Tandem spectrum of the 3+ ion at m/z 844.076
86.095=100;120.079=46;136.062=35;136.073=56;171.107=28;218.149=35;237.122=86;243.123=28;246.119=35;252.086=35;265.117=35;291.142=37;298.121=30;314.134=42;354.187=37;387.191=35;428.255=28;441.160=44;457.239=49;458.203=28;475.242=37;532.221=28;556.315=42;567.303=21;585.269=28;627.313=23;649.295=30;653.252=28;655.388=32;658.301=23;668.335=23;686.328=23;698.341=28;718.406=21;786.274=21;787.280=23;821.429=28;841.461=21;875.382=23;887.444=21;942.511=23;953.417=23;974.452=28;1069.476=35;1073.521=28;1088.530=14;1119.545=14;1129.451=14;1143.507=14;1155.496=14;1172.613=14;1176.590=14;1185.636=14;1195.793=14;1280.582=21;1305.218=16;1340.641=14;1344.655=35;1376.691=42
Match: NQDGAVVGC[+57.0215]TALC[+57.0215]IETGEVVYFK (0.90)
Modifications: carbamidomethylation on C9 and carbamidomethylation on C13; Elemental formula: C109H172N28O37S2; Calculated monoisotopic mass: 2529.1880 Da; Source protein: Succinate dehydrogenase flavoprotein subunit (sdhA, P0AC43); Location: 172-194; Taxon: Escherichia coli; Order not fixed by the main ion series: N1-V6, V7-L12, C13-E15, G17-E18, Y21-K23
Ion assignments: 86.10 Imm-L/I, 120.08 Imm-F, 136.07 Imm-Y, 387.19 int(TGEV), 457.24 y3, 556.32 y4, 585.27 b6, 655.39 y5, 841.46 y7, 942.51 y8, 1344.66 y11

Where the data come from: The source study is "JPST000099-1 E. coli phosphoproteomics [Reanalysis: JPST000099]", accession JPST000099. The sample was obtained from Escherichia coli. Recorded for this sample: extract: phosphopeptide enrichment. The enzyme used for digestion was trypsin. Measurements were performed with TripleTOF 5600 as the instrument.